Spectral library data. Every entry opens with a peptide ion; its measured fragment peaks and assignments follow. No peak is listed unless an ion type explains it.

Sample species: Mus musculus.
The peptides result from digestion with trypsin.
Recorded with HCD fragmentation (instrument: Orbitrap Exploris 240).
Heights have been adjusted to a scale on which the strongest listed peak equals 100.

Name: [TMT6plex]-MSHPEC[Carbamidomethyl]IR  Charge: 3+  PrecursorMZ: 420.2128
-----
110.071;100 [immonium H]
112.087;3 [immonium R-NH3]
158.092;6 [y1-NH3]
175.119;21 [y1]
199.108;9 [int. PE-CO]
227.102;5 [int. PE]
230.170;31 [tag ion]
288.203;3 [y2]
333.216;8 [a1]
337.668;14 [y5²⁺]
361.211;19 [b1]
387.133;9 [int. PEC[Carbamidomethyl]]
430.231;7 [b2-H2O]
448.241;43 [b2]
557.307;16 [a3]
559.265;6 [y4-H2O]
567.291;3 [b3-H2O]
577.276;42 [y4]
585.302;11 [b3]
657.304;3 [y5-NH3]
674.328;39 [y5]
-----
Estimated confidence: 95%

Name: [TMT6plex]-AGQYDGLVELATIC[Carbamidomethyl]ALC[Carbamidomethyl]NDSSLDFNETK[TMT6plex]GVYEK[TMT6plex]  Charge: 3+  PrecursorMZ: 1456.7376
-----
133.043;12 [immonium C(cam)]
230.169;85 [tag ion]
301.207;19 [b1]
345.159;15 [int. IC[Carbamidomethyl]A]
376.275;48 [y1]
458.292;12 [a3]
486.287;36 [b3]
505.318;20 [y2]
621.355;14 [a4]
641.892;15 [y7²⁺]
649.348;21 [b4]
668.381;37 [y3]
706.415;13 [y8²⁺]
764.377;100 [b5]
821.398;40 [b6]
824.471;36 [y5]
836.968;45 [y10²⁺]
837.470;55 [y10²⁺ iso1]
894.486;8 [y11²⁺]
894.984;13 [y11²⁺ iso1]
906.486;30 [a7]
934.482;81 [b7]
1005.556;8 [a8]
1006.559;8 [a8 iso1]
1033.552;46 [b8]
1038.055;23 [y14²⁺]
1038.554;43 [y14²⁺ iso1]
1162.593;74 [b9]
1181.732;9 [y6]
1182.730;11 [y6 iso1]
1275.674;19 [b10]
1276.682;22 [b10 iso1]
1282.779;13 [y7]
1346.710;24 [b11]
1347.717;29 [b11 iso1]
1429.753;12 [b12-H2O]
1430.751;14 [b12-H2O iso1]
1447.760;11 [b12]
1448.770;16 [b12 iso1]
1525.868;8 [y9]
1526.870;10 [y9 iso1]
1542.843;8 [b13-H2O]
-----
Estimated confidence: 99%

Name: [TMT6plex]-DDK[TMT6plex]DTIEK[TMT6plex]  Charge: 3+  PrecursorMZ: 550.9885
-----
230.170;100 [tag ion]
345.197;17 [b1]
376.275;33 [y1]
460.223;31 [b2]
466.757;77 [b4²⁺]
505.318;23 [y2]
517.283;10 [b5²⁺]
544.983;11 [prec-H2O³⁺]
596.370;27 [y6²⁺]
618.403;10 [y3]
638.344;12 [b7²⁺]
653.884;17 [y7²⁺]
719.449;36 [y4]
834.477;8 [y5]
-----
Estimated confidence: 99%

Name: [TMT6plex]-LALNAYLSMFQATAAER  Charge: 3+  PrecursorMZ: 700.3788
-----
120.081;47 [immonium F]
136.076;99 [immonium Y]
175.119;19 [y1]
183.113;9 [int. LS-H2O]
200.139;32 [int. LN-CO]
201.123;6 [int. LS]
228.134;16 [int. LN]
230.169;21 [tag ion]
276.134;7 [int. FQ]
375.199;9 [y3]
414.297;15 [b2]
446.235;10 [y4]
527.381;18 [b3]
547.283;20 [y5]
618.320;29 [y6]
641.423;64 [b4]
684.466;11 [a5]
712.460;100 [b5]
729.352;8 [y7-NH3]
746.378;24 [y7]
847.529;7 [a6]
875.523;47 [b6]
893.447;42 [y8]
988.607;8 [b7]
1024.488;11 [y9]
1057.628;15 [b8-H2O]
1075.644;9 [b8]
1111.521;33 [y10]
1224.607;7 [y11]
-----
Estimated confidence: 99%